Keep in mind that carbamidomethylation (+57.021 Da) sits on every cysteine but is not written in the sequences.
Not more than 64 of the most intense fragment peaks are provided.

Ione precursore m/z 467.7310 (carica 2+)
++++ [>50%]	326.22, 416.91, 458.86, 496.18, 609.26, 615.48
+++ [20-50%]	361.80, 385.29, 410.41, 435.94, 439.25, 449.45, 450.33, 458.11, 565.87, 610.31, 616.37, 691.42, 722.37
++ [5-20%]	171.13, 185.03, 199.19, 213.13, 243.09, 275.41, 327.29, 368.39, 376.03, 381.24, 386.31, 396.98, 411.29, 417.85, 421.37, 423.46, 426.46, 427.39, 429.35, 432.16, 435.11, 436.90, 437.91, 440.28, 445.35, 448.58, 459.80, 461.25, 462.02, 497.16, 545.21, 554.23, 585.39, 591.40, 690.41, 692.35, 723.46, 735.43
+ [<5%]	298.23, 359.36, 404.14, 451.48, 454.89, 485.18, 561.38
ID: DPIIDSM[+15.9949]K (prob. 99%)
Elemental formula: C39H67N9O15S; Theoretical neutral mass: 933.4477 Da; Error: -0.3 ppm; Share of listed intensity explained: 46%; Backbone bonds with an ion: 5 of 7; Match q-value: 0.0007; Precursor neutral mass: 933.447 Da; Order not shown by the fragments: S6-K8
Fragment assignments:
185.03 → a2
213.13 → b2
298.23 → a3
326.22 → b3
361.80 → y6++
381.24 → y3
410.41 → y7++
439.25 → b4
440.28 → b4 M+1
458.86 → parent-H2O++
496.18 → y4
497.16 → y4 M+1
554.23 → b5
609.26 → y5
610.31 → y5 M+1
722.37 → y6
723.46 → y6 M+1

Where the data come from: The digestion used trypsin. Fragmentation by CID; spectra measured on LTQ Orbitrap Velos. Fragment m/z values are accurate only to about 0.5.